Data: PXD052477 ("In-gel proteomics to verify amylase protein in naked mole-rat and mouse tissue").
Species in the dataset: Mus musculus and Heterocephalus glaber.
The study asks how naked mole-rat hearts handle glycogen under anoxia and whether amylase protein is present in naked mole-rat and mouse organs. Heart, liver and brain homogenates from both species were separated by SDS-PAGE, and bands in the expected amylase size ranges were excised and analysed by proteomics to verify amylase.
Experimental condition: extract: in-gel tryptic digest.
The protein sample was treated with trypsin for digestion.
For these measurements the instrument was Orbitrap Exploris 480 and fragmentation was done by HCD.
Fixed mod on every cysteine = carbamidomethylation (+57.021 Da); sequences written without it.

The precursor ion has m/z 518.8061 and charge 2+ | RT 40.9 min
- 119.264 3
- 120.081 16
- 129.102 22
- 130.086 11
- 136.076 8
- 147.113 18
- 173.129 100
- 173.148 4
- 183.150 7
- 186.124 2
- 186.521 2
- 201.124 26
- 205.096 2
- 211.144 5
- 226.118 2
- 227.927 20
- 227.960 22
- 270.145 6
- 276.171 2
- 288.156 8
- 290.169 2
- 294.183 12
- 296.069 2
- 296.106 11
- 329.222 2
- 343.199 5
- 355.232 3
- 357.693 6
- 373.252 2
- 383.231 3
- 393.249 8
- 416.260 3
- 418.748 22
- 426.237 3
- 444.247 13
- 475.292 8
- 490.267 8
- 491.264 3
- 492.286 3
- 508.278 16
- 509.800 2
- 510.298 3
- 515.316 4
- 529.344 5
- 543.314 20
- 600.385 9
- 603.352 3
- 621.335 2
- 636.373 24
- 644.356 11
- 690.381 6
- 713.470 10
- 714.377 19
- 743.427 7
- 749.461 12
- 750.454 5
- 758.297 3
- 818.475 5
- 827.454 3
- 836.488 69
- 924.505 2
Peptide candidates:
1) SLSLKDVFK: 0.99
PTMs: none | Error: +1.2 ppm | Matched intensity: 69% | Bonds covered: 8 of 8 | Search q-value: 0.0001
Fragment assignments:
120.08: immonium F
129.10: y1-H2O
130.09: y1-NH3
147.11: y1
173.13: a2
201.12: b2
270.15: b3-H2O
276.17: y2-H2O
288.16: b3
294.18: y2
329.22: internal SLK
343.20: internal KDV
383.23: b4-H2O
393.25: y3
418.75: y7^2+
444.25: internal SLKD
475.29: y8^2+
490.27: y4-H2O
508.28: y4
509.80: precursor-H2O^2+
510.30: precursor-NH3^2+
529.34: b5
636.37: y5
644.36: b6
743.43: b7
749.46: y6
818.48: y7-H2O
836.49: y7